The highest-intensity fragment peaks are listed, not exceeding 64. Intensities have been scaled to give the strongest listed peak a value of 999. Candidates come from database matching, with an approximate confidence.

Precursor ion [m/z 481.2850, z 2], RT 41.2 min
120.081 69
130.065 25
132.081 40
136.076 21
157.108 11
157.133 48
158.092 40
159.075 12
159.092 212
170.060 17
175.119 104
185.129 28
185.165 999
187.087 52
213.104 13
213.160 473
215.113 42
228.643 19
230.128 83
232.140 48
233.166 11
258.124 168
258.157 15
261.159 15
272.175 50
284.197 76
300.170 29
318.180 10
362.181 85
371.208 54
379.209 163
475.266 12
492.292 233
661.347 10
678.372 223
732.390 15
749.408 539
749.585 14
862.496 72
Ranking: {"VLAWIFGR": 0.99}
Modified residues: none
Elemental formula: C48H72N12O9
Calculated monoisotopic mass: 960.5545 Da
Explained intensity: 94%
Bond coverage: 7 of 7
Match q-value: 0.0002
Observed mass: 960.555 Da
Peaks accounted for: 120.081: Imm-F, 157.108: y1-18, 157.133: int. LA-28, 158.092: y1-17, 159.092: Imm-W, 175.119: y1, 185.129: int. LA, 185.165: a2, 213.160: b2, 215.113: y2-17, 230.128: int. AW-28, 232.140: y2, 233.166: int. IF-28, 258.124: int. AW, 261.159: int. IF, 272.175: int. WI-28, 284.197: b3, 300.170: int. WI, 318.180: int. IFG, 362.181: y3-17, 371.208: int. LAW, 379.209: y3, 475.266: y4-17, 492.292: y4, 661.347: y5-17, 678.372: y5, 732.390: y6-17, 749.408: y6, 862.496: y7

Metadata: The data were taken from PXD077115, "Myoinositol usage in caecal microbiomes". The sample is from Gallus gallus. The sample: material: enrichment culture cell pellet from caecal digesta; treatment: 13C-labelled myo-inositol, 1 mM; dose: 1 mM; time: 8 hour incubation; medium: anaerobic minimal medium, 39 °C. Proteins were digested with trypsin. Acquisition details: instrument Q Exactive HF, fragmentation HCD.